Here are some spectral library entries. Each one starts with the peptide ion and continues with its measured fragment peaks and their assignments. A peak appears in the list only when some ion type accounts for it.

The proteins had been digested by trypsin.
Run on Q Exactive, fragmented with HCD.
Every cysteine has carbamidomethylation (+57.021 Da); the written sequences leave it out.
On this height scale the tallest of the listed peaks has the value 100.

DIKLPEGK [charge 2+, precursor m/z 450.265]
70.066: 8% immonium P
84.045: 5% immonium E-H2O
84.081: 34% immonium K-NH3
86.097: 40% immonium L/I
88.040: 4% a1
129.102: 100% y1-H2O
130.086: 15% y1-NH3
147.113: 22% y1
186.124: 5% y2-H2O
201.123: 70% a2
204.134: 30% y2
229.118: 16% b2
242.186: 4% internal IK
275.171: 8% b5-H2O++
315.166: 5% y3-H2O
336.208: 11% y6++
392.750: 8% y7++
430.230: 39% y4
470.296: 9% b4
525.304: 6% y5-H2O
543.313: 22% y5
671.409: 20% y6
Posterior probability: 0.99

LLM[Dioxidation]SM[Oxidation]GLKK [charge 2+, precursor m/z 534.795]
84.081: 11% immonium K-NH3
86.097: 100% immonium L/I
129.102: 25% y1-H2O
130.086: 7% y1-NH3
147.113: 12% y1
199.180: 52% a2
205.064: 4% internal M[Oxidation]G
227.175: 18% b2
275.208: 6% y2
277.122: 4% internal LM[Dioxidation]
390.205: 5% b3
421.709: 4% y7++
445.313: 3% y4
446.251: 5% y8-CH4SO++
478.251: 12% y8++
502.794: 7% precursor-CH4SO++
615.381: 5% y6-CH4SO
679.380: 9% y6
778.412: 19% y7-CH4SO
842.410: 24% y7
891.497: 6% y8-CH4SO
955.494: 7% y8
Posterior probability: 0.90

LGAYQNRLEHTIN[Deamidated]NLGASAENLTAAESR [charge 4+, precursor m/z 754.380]
226.082: 5% internal EN-H2O
244.093: 6% internal EN
262.151: 27% y2
391.193: 10% y3
462.231: 31% y4
533.268: 58% b5
633.322: 7% b11-H2O++
634.316: 100% y6
642.329: 10% b11++
698.869: 7% b12++
747.399: 19% y7
756.384: 11% b13++
804.895: 7% b14-NH3++
813.405: 33% b14++
861.442: 27% y8
869.946: 13% b15++
870.449: 17% b15++ iso1
898.458: 27% b16++
933.977: 20% b17++
934.479: 26% b17++ iso1
968.488: 22% b18-H2O++
973.463: 7% y9-NH3
977.493: 13% b18++
990.486: 15% y9
1004.006: 7% b19-H2O++
1004.508: 11% b19-H2O++ iso1
1013.012: 7% b19++
1013.514: 13% b19++ iso1
1045.546: 9% b9
1061.521: 5% y10
1077.534: 16% b20++
1134.556: 18% b21++
1182.598: 7% b10
1396.737: 9% b12
1511.762: 7% b13
Posterior probability: 0.98